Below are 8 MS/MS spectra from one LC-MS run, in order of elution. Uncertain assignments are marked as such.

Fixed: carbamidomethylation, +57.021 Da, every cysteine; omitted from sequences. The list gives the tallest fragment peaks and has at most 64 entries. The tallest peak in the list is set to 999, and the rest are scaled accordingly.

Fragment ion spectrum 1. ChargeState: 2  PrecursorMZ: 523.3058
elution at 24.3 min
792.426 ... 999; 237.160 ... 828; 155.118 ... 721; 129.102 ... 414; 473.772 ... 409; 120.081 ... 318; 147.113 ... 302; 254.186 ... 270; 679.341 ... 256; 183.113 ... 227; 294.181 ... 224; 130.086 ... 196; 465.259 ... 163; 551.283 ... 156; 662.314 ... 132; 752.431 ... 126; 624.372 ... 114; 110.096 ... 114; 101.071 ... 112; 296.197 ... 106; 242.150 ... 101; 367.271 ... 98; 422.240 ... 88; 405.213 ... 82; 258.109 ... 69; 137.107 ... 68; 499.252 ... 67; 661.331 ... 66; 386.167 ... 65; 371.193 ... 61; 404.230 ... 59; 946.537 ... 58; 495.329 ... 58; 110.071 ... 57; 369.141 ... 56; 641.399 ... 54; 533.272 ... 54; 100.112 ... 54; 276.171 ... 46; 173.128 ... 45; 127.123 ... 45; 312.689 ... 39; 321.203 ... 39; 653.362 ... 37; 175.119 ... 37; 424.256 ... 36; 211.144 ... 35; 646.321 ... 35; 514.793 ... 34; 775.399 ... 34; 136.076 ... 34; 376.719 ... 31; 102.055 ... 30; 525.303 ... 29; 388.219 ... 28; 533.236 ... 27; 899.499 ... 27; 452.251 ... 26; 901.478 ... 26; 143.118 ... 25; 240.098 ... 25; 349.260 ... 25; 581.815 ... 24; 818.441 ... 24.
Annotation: none
Top hit: no confident match

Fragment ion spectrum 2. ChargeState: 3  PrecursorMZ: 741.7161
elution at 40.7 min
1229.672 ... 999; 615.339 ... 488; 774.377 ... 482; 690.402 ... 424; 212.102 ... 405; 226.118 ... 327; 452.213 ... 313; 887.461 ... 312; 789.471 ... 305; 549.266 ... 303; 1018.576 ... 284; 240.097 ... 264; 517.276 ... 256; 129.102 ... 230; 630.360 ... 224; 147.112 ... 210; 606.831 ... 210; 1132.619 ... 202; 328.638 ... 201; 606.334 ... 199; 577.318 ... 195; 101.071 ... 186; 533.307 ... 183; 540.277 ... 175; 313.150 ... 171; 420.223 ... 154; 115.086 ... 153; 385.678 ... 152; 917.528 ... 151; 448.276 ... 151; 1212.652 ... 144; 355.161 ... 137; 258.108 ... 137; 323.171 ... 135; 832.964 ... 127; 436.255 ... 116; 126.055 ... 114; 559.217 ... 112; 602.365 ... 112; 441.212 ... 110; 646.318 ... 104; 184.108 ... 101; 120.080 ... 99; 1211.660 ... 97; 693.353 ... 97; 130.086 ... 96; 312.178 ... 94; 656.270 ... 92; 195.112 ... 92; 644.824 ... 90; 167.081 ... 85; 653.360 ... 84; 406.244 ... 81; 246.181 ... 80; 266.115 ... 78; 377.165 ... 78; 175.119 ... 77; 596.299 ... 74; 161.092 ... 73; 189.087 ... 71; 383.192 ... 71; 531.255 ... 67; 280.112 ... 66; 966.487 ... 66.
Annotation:
ion	m/z
y1 +K	147.112
y2 +V	246.181
y4 +TT	448.276
y5 +E	577.318
y6 +I	690.402
y7 +V	789.471
y8 +Q	917.528
y9 +T	1018.576
y10 +N	1132.619
y11 +P	1229.672
y11++	615.339
y15++	832.964
b2 +TS	189.087
b5 +CPP(ox)	559.217
b6 +P	656.270
y1-H2O	129.102
y1-NH3	130.086
y11-H2O	1211.660
y11-NH3	1212.652
y11-H2O++	606.334
y11-NH3++	606.831
a2	161.092
internal-PN-CO	184.108
internal-PP	195.112
internal-PN	212.102
internal-PQ	226.118
internal-PNT	313.150
internal-PPQ	323.171
internal-PPQI	436.255
internal-PPQIP	533.307
internal-PNTQV	540.277
internal-PNTQVI	653.360
Imm-Q	101.071
Top hit: TSCPP(ox)PPQIPNTQVIETTVK (prob. 35%); or TSCP(ox)PPPQIPNTQVIETTVK (prob. 35%)
Too few site-determining ions to place the modification firmly.

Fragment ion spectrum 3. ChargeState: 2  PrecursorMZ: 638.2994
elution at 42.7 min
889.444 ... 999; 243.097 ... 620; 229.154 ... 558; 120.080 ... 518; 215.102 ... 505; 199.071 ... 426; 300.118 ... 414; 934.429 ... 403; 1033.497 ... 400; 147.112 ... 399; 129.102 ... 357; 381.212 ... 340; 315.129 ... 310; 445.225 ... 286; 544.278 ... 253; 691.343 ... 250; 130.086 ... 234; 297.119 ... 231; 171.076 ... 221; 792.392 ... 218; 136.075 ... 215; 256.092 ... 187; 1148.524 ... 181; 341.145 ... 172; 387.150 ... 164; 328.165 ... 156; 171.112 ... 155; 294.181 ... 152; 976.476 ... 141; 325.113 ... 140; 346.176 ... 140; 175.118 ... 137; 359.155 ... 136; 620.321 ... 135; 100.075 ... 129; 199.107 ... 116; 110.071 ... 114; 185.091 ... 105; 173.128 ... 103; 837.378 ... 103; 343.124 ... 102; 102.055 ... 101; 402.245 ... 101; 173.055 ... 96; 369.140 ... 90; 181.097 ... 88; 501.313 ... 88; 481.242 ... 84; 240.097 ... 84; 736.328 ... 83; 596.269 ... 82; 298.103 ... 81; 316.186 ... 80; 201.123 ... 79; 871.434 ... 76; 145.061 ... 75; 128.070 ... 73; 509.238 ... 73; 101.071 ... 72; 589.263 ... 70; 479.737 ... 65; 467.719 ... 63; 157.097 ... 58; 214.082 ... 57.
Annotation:
ion	m/z
y1 +K	147.112
y2 +F	294.181
y3 +S	381.212
y4 +Y	544.278
y5 +F	691.343
y5++	346.176
y6 +T	792.392
y7 +P	889.444
y7++	445.225
y8 +S	976.476
y9 +G	1033.497
y10 +D	1148.524
b1 +(+26)-T	128.070
b2 +D	243.097
b3 +G	300.118
b4 +S	387.150
y1-H2O	129.102
y1-NH3	130.086
y7-H2O	871.434
y8-H2O++	479.737
b4-H2O	369.140
a1	100.075
a2	215.102
a4	359.155
internal-GS	145.061
internal-SP-CO	157.097
internal-PT-CO	171.112
internal-DG	173.055
internal-PT-H2O	181.097
internal-SP	185.091
internal-PT	199.107
internal-PTFY	509.238
internal-PTFYS	596.269
Imm-F	120.080
Imm-Y	136.075
Top hit: (+26)-TDGSPTFYSFK (prob. 85%)
Mods: an acetaldehyde adduct on the N-terminus; Calculated monoisotopic mass: 1274.5819 Da; Precursor mass error: +1.8 ppm; Matched intensity: 64%; Source protein: Kininogen-1 (Kng1, O08677); Order not fixed by the main ion series: none

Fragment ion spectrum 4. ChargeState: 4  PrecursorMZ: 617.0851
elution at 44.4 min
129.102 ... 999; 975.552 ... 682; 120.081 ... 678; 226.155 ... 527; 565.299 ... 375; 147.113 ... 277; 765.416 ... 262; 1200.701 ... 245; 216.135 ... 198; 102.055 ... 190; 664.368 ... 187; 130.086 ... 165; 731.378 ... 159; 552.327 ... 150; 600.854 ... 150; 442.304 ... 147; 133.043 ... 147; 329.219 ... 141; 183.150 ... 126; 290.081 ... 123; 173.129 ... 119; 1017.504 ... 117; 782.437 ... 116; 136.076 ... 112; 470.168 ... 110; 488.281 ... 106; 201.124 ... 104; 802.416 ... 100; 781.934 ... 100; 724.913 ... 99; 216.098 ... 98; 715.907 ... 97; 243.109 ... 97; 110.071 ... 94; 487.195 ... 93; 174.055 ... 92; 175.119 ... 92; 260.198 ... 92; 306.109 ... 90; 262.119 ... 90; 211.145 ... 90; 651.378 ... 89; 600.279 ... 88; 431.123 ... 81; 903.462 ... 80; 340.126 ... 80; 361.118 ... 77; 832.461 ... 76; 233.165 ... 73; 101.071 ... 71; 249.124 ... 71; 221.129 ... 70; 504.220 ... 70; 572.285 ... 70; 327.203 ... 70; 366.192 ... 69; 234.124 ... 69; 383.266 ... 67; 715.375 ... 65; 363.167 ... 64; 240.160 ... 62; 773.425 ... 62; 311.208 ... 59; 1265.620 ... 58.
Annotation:
ion	m/z
y1 +K	147.113
y2 +L	260.198
y4 +SW(diox)	565.299
y5 +V	664.368
y6 +T	765.416
y8 +PI	975.552
y8++	488.281
y9++ +K	552.327
y10 +P	1200.701
y10++	600.854
y11++ +T	651.378
y12++ +F	724.913
y13++ +N	781.934
y14++ +T	832.461
b2 +SK	216.135
b3 +L	329.219
b4 +I	442.304
b6 +CE	731.378
b6++	366.192
b7 +A	802.416
b8 +T	903.462
b9 +N	1017.504
b11 +FT	1265.620
y1-H2O	129.102
y1-NH3	130.086
y12-H2O++	715.907
y13-NH3++	773.425
b3-H2O	311.208
internal-TV-CO	173.129
internal-PI-CO	183.150
internal-TV	201.124
internal-PI	211.145
internal-TN	216.098
internal-FT-CO	221.129
internal-PK	226.155
internal-NF-CO	234.124
internal-FT	249.124
internal-NF	262.119
internal-CE	290.081
internal-SW(diox)	306.109
internal-TPK	327.203
internal-CEA	361.118
internal-TNF	363.167
Imm-E	102.055
Imm-F	120.081
Imm-C(cam)	133.043
y13++ M+1	782.437
Top hit: SKLICEATNFTPKPITVSW(diox)LK (prob. 90%)
Mods: dioxidation on W19; Calculated monoisotopic mass: 2464.3036 Da; Precursor mass error: +3.1 ppm; Matched intensity: 85%; Source protein: Immunoglobulin heavy constant mu (Ighm, P01872); Order not fixed by the main ion series: S1-K2, C5-E6, P14-I15, S18-W19

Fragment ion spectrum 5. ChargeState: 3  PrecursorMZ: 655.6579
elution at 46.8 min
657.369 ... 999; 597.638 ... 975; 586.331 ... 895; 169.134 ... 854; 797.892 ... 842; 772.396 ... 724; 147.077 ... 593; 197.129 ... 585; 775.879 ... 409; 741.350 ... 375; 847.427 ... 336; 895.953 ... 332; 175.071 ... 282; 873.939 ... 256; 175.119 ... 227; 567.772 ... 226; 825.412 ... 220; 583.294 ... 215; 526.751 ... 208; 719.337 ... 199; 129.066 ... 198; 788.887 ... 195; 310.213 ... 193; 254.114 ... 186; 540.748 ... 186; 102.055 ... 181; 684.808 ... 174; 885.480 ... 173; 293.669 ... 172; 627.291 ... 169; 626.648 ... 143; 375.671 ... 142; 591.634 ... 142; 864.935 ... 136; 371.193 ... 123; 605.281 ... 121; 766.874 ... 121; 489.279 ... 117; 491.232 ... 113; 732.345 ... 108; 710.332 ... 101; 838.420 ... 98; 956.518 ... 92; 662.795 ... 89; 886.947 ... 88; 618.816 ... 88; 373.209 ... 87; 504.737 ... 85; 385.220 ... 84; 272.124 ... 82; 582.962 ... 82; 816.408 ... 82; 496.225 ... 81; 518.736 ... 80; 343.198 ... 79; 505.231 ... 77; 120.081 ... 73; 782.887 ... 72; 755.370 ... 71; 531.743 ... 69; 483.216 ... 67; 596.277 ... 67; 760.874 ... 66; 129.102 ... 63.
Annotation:
ion	m/z
y1 +R	175.119
y4 +SNL	489.279
y5 +P	586.331
y5++	293.669
y6 +A	657.369
y7 +D	772.396
y8 +I	885.480
y9 +A	956.518
y13++	684.808
y14++ +I	741.350
y15++ +I	797.892
y16++ +V	847.427
y17++ +P	895.953
y17+++	597.638
y18+++ +S	626.648
b2 +SS	175.071
b3 +P	272.124
b4 +V	371.193
y3-NH3	385.220
y7-NH3	755.370
y14-H2O++	732.345
y15-H2O++	788.887
y16-H2O++	838.420
y17-H2O++	886.947
b3-H2O	254.114
a2	147.077
a4	343.198
internal-PV-CO	169.134
internal-PV	197.129
internal-PVI	310.213
internal-STAI	373.209
Top hit: SSPVIIDASTAIDAPSNLR plus a calcium ion in place of two protons (+37.947 Da), site not determined (prob. 90%)
Source protein: Fibronectin (Fn1, P11276)

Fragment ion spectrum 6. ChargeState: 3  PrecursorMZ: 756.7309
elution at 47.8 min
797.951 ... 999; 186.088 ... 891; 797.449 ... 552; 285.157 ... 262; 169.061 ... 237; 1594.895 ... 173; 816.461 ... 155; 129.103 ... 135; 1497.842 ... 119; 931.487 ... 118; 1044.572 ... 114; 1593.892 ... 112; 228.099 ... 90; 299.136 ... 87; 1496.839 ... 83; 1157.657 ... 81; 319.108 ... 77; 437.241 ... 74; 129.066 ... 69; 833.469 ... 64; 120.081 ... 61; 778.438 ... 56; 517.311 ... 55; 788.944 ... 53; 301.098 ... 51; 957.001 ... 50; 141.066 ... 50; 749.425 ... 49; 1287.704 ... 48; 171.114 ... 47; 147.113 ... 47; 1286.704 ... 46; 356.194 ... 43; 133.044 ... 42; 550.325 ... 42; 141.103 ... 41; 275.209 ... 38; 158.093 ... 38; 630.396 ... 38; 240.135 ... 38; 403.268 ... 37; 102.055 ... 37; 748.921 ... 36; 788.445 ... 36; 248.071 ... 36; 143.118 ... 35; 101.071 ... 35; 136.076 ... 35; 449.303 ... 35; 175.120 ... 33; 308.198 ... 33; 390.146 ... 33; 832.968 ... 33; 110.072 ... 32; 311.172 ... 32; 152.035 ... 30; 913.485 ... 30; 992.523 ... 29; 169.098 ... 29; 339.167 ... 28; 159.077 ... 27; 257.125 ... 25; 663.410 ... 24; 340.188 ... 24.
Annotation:
ion	m/z
y1 +K	147.113
y2 +K	275.209
y4 +GA	403.268
y5 +N	517.311
y6 +I	630.396
y8 +GE	816.461
y9 +N(deam)	931.487
y10 +L	1044.572
y11 +I	1157.657
y12 +E	1286.704
y14 +PL	1496.839
y14++	748.921
y15 +P	1593.892
y15++	797.449
y16++ +A	832.968
b2 +GQ	186.088
b3 +V	285.157
b4 +A	356.194
y1-H2O	129.103
y9-H2O	913.485
y15-H2O++	788.445
b2-NH3	169.061
b4-NH3	339.167
a2	158.093
internal-GA	129.066
internal-AS-H2O	141.066
internal-AP-CO	141.103
internal-VA-CO	143.118
internal-AS	159.077
internal-AP	169.098
internal-VA	171.114
internal-SC	248.071
internal-ASC-H2O	301.098
internal-PPL	308.198
internal-ASC	319.108
internal-PLE	340.188
internal-ASCA	390.146
internal-PPLE	437.241
internal-PPLEI	550.325
internal-PPLEIL	663.410
Imm-Q	101.071
Imm-E	102.055
Imm-C(cam)	133.044
y14++ M+1	749.425
y15-H2O++ M+1	788.944
y15++ M+1	797.951
y16++ M+1	833.469
y12 M+1	1287.704
y14 M+1	1497.842
y15 M+1	1594.895
Top hit: GQVASCAPPLEILN(deam)GEINGAKK at M+1 (prob. 90%)
Mods: deamidation on N14; Calculated monoisotopic mass: 2266.1627 Da; Matched intensity: 90%; Source protein: Complement factor H (Cfh, P06909); Order not fixed by the main ion series: G1-Q2, S5-C6, P9-L10, G15-E16, G19-A20

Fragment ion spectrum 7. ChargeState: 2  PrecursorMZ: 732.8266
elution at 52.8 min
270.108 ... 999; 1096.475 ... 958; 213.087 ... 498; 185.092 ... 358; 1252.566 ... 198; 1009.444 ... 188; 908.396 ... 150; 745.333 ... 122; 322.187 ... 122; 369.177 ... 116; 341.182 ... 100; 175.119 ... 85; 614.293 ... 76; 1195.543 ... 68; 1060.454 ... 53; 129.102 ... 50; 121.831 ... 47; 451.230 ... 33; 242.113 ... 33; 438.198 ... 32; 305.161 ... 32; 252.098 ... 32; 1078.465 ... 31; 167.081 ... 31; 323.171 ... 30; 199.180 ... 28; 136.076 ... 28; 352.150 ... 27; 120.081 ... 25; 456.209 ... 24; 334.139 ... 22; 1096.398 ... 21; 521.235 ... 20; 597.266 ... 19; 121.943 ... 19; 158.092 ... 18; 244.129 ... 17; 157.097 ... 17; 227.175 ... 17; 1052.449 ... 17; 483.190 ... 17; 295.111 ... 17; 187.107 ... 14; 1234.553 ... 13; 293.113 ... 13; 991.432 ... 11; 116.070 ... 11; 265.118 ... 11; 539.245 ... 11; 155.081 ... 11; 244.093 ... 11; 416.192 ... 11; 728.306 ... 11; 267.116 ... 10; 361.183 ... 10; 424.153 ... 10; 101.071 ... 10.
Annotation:
ion	m/z
y1 +R	175.119
y2 +F	322.187
y3 +E	451.230
y4 +Y	614.293
y5 +M	745.333
y6 +Y	908.396
y7 +T	1009.444
y8 +S	1096.475
y9 +V	1195.543
y10 +G	1252.566
b2 +(+26)-DA	213.087
b3 +G	270.108
b4 +V	369.177
b5 +S	456.209
y1-NH3	158.092
y2-NH3	305.161
y4-NH3	597.266
y5-NH3	728.306
y7-H2O	991.432
y8-H2O	1078.465
y10-H2O	1234.553
b3-H2O	252.098
b5-H2O	438.198
b6-H2O	539.245
a2	185.092
a3	242.113
a4	341.182
internal-GV-CO	129.102
internal-GV	157.097
internal-VS	187.107
internal-GVS	244.129
internal-TY	265.118
internal-YM-CO	267.116
internal-YE	293.113
internal-YM	295.111
internal-STY-H2O	334.139
internal-STY	352.150
internal-MYE	424.153
internal-STYM	483.190
Imm-F	120.081
Imm-Y	136.076
Top hit: (+26)-DAGVSTYMYEFR (prob. 80%)

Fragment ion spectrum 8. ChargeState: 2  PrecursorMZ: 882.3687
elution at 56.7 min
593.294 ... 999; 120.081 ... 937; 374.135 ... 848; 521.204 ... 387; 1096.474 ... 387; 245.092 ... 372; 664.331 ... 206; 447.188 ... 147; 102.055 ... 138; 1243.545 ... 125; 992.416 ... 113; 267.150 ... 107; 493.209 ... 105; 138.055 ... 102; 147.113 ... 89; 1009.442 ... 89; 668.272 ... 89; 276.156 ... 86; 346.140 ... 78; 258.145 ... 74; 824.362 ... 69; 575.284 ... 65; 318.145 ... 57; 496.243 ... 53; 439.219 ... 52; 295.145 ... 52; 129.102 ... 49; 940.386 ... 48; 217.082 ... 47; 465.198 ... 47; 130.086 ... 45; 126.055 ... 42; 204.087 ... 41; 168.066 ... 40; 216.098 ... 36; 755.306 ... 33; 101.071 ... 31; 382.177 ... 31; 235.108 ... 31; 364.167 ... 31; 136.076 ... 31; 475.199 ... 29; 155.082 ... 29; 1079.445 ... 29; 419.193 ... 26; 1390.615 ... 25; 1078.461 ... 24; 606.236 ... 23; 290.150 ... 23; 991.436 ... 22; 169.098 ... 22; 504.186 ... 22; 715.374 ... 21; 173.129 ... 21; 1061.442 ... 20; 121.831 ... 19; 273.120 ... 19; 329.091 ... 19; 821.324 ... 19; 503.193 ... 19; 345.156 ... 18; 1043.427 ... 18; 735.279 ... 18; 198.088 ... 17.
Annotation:
ion	m/z
y1 +K	147.113
y2 +E	276.156
y3 +Y	439.219
y4 +G	496.243
y5 +P	593.294
y6 +A	664.331
y7 +C	824.362
y9 +QG	1009.442
y10 +S	1096.474
y11 +F	1243.545
y12 +F	1390.615
b2 +FD(-h2o)	245.092
b3 +E	374.135
b4 +F	521.204
b5 +F	668.272
b6 +S	755.306
b8 +QG	940.386
y1-H2O	129.102
y1-NH3	130.086
y2-H2O	258.145
y5-H2O	575.284
y9-H2O	991.436
y9-NH3	992.416
y10-H2O	1078.461
y10-NH3	1079.445
b4-H2O	503.193
a3	346.140
a4	493.209
internal-PG	155.082
internal-AP	169.098
internal-SQ-H2O	198.088
internal-SQ	216.098
internal-FS	235.108
internal-FF-CO	267.150
internal-SQG	273.120
internal-FF	295.145
internal-PGY	318.145
internal-FFS-H2O	364.167
internal-FFS	382.177
internal-PGYE	447.188
Imm-Q	101.071
Imm-E	102.055
Imm-F	120.081
Imm-Y	136.076
Top hit: FD(-h2o)EFFSQGCAPGYEK (prob. 85%)
Mods: dehydration on D2; Calculated monoisotopic mass: 1762.7297 Da; Precursor mass error: -3.9 ppm; Matched intensity: 91%; Order not fixed by the main ion series: F1-D2, Q7-G8

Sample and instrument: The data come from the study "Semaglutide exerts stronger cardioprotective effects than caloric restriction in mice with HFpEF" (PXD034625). The origin of the sample is Mus musculus. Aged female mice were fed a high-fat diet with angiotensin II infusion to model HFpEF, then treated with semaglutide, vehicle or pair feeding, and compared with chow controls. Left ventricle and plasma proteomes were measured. Recorded for this sample: material: blood plasma. Protease: trypsin. Fragment ions were generated by HCD.